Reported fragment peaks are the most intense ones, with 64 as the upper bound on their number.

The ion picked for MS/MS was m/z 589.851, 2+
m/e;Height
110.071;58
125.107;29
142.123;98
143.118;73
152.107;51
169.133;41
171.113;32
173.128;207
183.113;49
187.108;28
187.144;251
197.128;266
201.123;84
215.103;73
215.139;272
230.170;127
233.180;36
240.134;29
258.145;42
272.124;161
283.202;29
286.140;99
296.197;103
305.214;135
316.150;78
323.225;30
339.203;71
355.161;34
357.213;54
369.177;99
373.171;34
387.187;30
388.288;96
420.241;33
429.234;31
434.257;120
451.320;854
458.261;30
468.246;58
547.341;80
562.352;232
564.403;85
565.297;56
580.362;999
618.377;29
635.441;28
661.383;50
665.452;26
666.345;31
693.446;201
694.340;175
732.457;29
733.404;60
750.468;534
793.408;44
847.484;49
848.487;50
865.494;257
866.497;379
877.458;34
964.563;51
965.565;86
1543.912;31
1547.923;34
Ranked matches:
- LTVDGLEK[TMTpro]: 0.99
Modifications: a TMTpro tag on K8
Explained intensity: 69%
Backbone bonds with an ion: 6 of 7
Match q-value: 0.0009
From protein: Microtubule-associated protein RP/EB family member 3 (Mapre3, Q5XIT1)
Organism: Rattus norvegicus
Precursor neutral mass: 1177.687 Da
Peaks accounted for: 143.118 -> internal GL-CO, 171.113 -> internal GL, 173.128 -> internal TV-CO, 183.113 -> internal TV-H2O, 187.108 -> internal VD-CO, 187.144 -> a2, 197.128 -> b2-H2O, 201.123 -> internal TV, 215.103 -> internal VD, 215.139 -> b2, 272.124 -> internal VDG, 286.140 -> internal DGL, 296.197 -> b3-H2O, 305.214 -> intact tag, 316.150 -> internal TVD, 373.171 -> internal TVDG, 429.234 -> b4, 451.320 -> y1, 468.246 -> b5-H2O, 562.352 -> y2-H2O, 580.362 -> y2, 693.446 -> y3, 732.457 -> y4-H2O, 750.468 -> y4, 847.484 -> y5-H2O, 848.487 -> y5-H2O isotope, 865.494 -> y5, 964.563 -> y6

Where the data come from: The origin of the sample is Rattus norvegicus. Experimental condition: material: hippocampus; time: young adult (8 weeks old at start); tmt mix: ethanol gavage and water gavage rats; fraction: 16. The enzyme used for digestion was trypsin. The data come from Q Exactive HF.